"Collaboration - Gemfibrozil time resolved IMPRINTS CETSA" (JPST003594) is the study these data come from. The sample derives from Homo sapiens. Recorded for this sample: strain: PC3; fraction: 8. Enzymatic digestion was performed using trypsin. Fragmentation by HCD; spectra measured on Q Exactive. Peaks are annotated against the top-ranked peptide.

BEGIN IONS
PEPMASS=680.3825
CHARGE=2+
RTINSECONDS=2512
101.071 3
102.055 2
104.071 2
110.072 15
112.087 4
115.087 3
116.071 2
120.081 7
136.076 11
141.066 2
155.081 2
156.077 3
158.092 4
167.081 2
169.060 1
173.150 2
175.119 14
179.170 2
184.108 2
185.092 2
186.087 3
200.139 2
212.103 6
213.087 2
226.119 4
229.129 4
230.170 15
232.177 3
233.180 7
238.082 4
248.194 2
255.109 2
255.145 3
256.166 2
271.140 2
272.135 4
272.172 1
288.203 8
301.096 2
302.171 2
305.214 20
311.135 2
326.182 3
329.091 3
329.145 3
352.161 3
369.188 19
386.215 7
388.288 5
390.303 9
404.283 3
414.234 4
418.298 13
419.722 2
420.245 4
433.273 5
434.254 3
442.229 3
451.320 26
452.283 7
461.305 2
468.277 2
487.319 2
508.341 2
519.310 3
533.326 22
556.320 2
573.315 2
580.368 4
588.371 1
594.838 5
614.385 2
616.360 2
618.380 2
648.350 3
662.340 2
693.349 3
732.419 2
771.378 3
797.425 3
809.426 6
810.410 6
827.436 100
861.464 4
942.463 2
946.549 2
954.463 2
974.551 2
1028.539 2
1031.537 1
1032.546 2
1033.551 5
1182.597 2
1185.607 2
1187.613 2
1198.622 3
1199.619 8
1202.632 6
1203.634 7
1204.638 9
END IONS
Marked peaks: y(1) +R 175.12; y(3) +PN 386.22; y(5) +GL 556.32; y(8) +PSS 827.44; y(9) +D 942.46; b(1) +[+304.2071]-I 418.30; b(2) +D 533.33; b(6) 861.46; b(7) +L 974.55; y(1)-NH3 158.09; y(2)-NH3 272.14; y(3)-NH3 369.19; y(8)-H2O 809.43; y(8)-NH3 810.41; a(1) 390.30; a(7) 946.55; int(PSSG) 329.15; int(PSSGL) 442.23; immonium R-NH3 112.09; tag ion 305.21
Potential peptides: {"[+304.2071]-IDPSSGLPNR": 0.99}
Modified residues: a TMTpro tag on the N-terminus
Chemical formula: C52[13C]7H99N15[15N]2O19
Precursor error: +1.9 ppm
Intensity explained: 45%
Protein match: Proteasome inhibitor PI31 subunit (PSMF1, Q92530)
Peptide ends: one end was not made by the enzyme
Order taken from the database: P3-S5, P8-N9